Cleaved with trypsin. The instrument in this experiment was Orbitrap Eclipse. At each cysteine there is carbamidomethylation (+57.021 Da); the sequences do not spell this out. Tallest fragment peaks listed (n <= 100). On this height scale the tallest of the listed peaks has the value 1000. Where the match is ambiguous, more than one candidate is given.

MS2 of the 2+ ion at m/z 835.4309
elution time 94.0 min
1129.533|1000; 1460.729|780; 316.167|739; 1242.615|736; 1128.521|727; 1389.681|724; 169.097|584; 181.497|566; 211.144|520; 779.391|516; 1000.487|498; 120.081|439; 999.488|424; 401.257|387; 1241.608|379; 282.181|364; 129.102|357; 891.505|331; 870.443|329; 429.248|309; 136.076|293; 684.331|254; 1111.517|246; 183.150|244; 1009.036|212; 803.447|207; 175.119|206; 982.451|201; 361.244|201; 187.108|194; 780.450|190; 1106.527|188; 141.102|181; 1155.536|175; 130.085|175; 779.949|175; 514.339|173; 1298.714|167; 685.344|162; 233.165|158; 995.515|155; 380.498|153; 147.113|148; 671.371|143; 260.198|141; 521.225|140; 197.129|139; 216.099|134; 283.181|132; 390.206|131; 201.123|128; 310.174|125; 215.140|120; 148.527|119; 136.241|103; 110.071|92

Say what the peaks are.
1129.53	y9 isotope
316.17	int PAF
1128.52	y9
211.14	b2
1000.49	y8 isotope
120.08	imm F
999.49	y8
401.26	a4
1241.61	y10
282.18	b3
129.10	y1-H2O
870.44	y7
429.25	b4
136.08	imm Y
684.33	y5
1111.52	y9-NH3
183.15	a2
982.45	y8-NH3
361.24	y3
130.09	y1-NH3
147.11	y1
671.37	b6
260.20	y2
390.21	int FLE

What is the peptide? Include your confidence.
LPAFLEESVCYTLK
Est. probability: 0.99

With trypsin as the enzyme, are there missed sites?
Zero missed sites.